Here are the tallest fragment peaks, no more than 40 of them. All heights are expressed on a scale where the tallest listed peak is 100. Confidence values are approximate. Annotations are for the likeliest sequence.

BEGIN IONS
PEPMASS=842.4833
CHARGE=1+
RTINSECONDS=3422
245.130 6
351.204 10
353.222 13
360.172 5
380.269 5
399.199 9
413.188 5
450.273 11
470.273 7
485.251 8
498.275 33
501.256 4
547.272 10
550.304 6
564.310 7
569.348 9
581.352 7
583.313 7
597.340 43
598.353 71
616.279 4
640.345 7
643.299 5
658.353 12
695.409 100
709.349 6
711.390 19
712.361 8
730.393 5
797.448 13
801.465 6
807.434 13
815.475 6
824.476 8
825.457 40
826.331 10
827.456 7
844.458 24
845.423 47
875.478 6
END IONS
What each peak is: 245.130 = b2 | 351.204 = internal PPGV | 353.222 = internal PGVV | 399.199 = b4 | 450.273 = internal PPGVV | 470.273 = a5 | 498.275 = b5 | 564.310 = internal PPGVVN | 569.348 = a6 | 597.340 = b6 | 598.353 = y6 | 695.409 = y7 | 711.390 = b7 | 824.476 = prec-H2O | 825.457 = prec-NH3
Top hit: FPPGVVNI 0.99
Chemical formula: C41H63N9O10
Matched intensity: 62%
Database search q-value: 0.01
Order not fixed by the main ion series: P3-G4

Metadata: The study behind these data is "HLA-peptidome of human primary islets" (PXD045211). Organism of origin: Homo sapiens. The sample: material: pancreatic islets; clinical group: non-diabetic donor; treatment: none (untreated); extract: HLA class I-bound peptides (W6/32 immunoprecipitation). The spectra come from peptides that were not subjected to protease digestion. Acquired on timsTOF SCP.